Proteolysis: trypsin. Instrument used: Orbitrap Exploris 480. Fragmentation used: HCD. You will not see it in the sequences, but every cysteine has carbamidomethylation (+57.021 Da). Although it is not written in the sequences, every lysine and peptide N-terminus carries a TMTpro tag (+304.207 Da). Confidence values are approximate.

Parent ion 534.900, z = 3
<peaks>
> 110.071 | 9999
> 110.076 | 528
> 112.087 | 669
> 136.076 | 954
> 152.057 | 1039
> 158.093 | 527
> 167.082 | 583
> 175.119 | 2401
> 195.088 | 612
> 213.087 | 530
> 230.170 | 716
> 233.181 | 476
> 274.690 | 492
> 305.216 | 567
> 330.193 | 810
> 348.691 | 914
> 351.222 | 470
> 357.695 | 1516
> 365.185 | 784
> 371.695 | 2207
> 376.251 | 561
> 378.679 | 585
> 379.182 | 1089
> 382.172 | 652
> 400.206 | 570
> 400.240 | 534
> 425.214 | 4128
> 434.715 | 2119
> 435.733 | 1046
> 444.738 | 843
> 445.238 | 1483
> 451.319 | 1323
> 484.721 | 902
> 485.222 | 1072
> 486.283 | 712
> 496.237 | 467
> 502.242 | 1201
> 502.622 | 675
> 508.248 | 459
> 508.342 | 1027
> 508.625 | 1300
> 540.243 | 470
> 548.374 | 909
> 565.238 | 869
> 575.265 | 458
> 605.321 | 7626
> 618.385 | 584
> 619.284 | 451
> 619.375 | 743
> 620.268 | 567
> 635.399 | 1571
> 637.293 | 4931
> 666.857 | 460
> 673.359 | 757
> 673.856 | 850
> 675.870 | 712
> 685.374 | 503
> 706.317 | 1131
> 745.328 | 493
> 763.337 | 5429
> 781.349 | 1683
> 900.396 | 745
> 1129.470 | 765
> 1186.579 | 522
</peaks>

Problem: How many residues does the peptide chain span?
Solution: 12 residues.

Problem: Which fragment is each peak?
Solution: 175.12 [y1 +R], 425.21 [y3 +SY], 540.24 [y4 +D], 637.29 [y5 +P], 376.25 [b1 +A], 605.32 [b4 +GGD], 371.70 [b5++ +H], 400.21 [b6++ +G], 158.09 [y1-NH3], 619.28 [y5-H2O], 620.27 [y5-NH3], 706.32 [y6-H3PO4], 763.34 [y7-H3PO4], 382.17 [y7-H3PO4++], 900.40 [y8-H3PO4], 1129.47 [y11-H3PO4], 565.24 [y11-H3PO4++], 434.72 [b7-H3PO4++], 502.24 [precursor-H3PO4+++], 195.09 [internal HG], 213.09 [internal PD], 110.07 [imm. H], 112.09 [imm. R-NH3], 136.08 [imm. Y], 305.22 [whole tag]

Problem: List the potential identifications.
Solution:
1) AGGDHGS(ph)PDSYR - 99%

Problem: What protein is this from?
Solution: Adenylosuccinate lyase (ADSL, P30566), residues 3 to 14.

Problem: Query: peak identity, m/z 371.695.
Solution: m/z 371.695 = b5++; the first 5 residues (AGGDH), charge 2+.